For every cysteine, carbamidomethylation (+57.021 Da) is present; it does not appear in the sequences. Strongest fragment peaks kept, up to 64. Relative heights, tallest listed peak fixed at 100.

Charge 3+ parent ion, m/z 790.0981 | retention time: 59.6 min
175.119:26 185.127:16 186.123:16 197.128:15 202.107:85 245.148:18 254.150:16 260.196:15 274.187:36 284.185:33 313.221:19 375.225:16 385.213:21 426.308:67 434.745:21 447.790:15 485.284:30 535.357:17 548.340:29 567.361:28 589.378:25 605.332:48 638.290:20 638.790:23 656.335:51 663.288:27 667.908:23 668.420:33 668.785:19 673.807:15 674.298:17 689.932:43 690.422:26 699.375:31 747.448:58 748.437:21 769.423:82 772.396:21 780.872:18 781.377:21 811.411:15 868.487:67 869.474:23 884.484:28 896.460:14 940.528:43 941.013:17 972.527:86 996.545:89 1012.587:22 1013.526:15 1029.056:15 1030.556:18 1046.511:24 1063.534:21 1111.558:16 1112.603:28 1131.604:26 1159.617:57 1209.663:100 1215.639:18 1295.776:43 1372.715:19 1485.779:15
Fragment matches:
260.196: y2 +LK
535.357: y4 +KF
747.448: y6 +PD
884.484: y7 +H
1013.526: y8 +E
1112.603: y9 +V
1209.663: y10 +P
605.332: y10²⁺
1372.715: y11 +Y
656.335: b5
769.423: b6 +L
385.213: b6²⁺
868.487: b7 +V
434.745: b7²⁺
996.545: b8 +Q
1159.617: b9 +Y
811.411: b13²⁺
1046.511: b17-NH3²⁺
Best candidate: RELQELVQYPVEHPDKFLK
Match confidence: 0.90
Modifications: none; Calculated monoisotopic mass: 2367.2587 Da; Intensity explained: 38%; Backbone bonds with an ion: 11 of 18; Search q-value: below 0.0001; Source protein: Transitional endoplasmic reticulum ATPase (Vcp, Q01853); Species: Mus musculus; Measured neutral mass: 2367.272 Da; Order not fixed by the main ion series: R1-E5, P14-D15, K16-F17, L18-K19

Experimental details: Source organism: Mus musculus. The study asks whether glycolipid- and galectin-driven (GL-Lect) endocytosis operates in mouse intestinal enterocytes. Galectins in jejunum enterocyte lysates were enriched with lactose beads and identified by MS. His-tagged galectin-3 bound to jejunum (versus PBS alone) was pulled down with Ni-NTA to identify its binding partners. The digesting enzyme was trypsin. The technique used to fragment the peptides was HCD.